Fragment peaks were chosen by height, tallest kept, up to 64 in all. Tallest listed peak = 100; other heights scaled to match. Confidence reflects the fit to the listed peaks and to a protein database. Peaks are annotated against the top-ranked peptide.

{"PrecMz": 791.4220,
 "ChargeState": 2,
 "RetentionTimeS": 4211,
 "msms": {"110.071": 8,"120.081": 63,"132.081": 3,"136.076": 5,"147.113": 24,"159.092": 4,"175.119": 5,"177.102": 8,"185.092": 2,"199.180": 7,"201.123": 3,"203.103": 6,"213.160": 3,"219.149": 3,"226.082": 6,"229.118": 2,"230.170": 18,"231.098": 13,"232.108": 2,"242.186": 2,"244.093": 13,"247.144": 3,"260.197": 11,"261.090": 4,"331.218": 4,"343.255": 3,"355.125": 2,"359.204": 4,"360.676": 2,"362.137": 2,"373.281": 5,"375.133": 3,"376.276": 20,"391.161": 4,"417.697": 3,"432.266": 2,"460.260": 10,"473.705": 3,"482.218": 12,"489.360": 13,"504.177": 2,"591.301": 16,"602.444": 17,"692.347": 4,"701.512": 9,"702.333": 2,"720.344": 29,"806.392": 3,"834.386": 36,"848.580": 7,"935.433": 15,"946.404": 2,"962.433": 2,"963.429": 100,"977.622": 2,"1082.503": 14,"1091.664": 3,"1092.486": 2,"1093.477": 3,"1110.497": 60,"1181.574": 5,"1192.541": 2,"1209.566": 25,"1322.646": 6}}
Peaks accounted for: y1 +K[+229.1629] 376.276, y2 +I 489.360, y3 +L 602.444, y4 +V 701.512, y5 +F 848.580, y6 +E 977.622, y7 +N 1091.664, b2 +TE 231.098, b3 +M 362.137, b9 1093.477, a2 203.103, int. MEN 375.133, int. NEF 391.161, int. EMEN 504.177, immonium F 120.081, tag ion 230.170
Putative IDs: {"TEMENEFVLIK[+229.1629]": 0.99}
Formula: C68[13C]4H117N14[15N]O22S
Calculated mass: 1580.8323 Da
Precursor error: -1.8 ppm
Matched intensity: 27%
Bonds covered: 9 of 10
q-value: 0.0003
Protein match: Keratin, type II cytoskeletal 8 (KRT8, P05787)

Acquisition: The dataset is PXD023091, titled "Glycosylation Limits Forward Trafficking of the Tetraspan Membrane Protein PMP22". The analysed material came from Homo sapiens. Conditions of this sample: strain: HEK293; material: cell lysate; treatment: anti-myc co-immunoprecipitation (PMP22 bait); extract: anti-myc immunoprecipitate; method: TMT 6-plex, MudPIT LC-MS/MS. Digested with trypsin. For these spectra the fragmentation method was HCD.